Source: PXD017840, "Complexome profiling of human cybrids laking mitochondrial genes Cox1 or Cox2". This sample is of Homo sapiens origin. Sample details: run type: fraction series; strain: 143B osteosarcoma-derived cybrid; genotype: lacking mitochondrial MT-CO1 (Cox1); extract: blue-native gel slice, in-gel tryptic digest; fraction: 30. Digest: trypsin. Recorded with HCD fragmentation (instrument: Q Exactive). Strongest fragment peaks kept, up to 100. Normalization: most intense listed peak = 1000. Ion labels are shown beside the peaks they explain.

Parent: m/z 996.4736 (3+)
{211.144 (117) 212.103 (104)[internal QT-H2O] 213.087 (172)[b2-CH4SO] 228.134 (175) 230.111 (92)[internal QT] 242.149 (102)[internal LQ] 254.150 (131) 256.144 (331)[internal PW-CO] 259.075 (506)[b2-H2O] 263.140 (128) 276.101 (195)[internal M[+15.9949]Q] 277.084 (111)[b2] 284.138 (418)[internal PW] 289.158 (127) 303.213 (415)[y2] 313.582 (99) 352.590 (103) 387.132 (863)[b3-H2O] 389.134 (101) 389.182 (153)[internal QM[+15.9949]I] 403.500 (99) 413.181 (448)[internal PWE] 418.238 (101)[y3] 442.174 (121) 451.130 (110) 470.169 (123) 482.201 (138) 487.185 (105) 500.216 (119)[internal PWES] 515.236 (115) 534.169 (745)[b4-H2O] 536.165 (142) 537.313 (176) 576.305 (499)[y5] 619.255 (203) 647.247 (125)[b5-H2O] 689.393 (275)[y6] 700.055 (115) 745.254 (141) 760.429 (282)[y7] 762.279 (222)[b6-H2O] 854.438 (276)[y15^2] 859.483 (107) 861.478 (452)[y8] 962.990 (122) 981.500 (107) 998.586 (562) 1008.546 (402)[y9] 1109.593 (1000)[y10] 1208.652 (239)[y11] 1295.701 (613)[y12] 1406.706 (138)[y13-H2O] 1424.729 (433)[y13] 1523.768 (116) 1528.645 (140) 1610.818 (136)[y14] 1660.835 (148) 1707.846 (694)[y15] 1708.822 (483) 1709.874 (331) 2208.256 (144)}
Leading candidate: EM[+15.9949]QM[+15.9949]IDLQTGTPWESVTFTALGTDRK - very high, 99%
Bond coverage: 14 of 25; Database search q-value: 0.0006; Protein match: Mitochondrial chaperone BCS1 (BCS1L, Q9Y276); Species: Homo sapiens; Precursor neutral mass: 2986.399 Da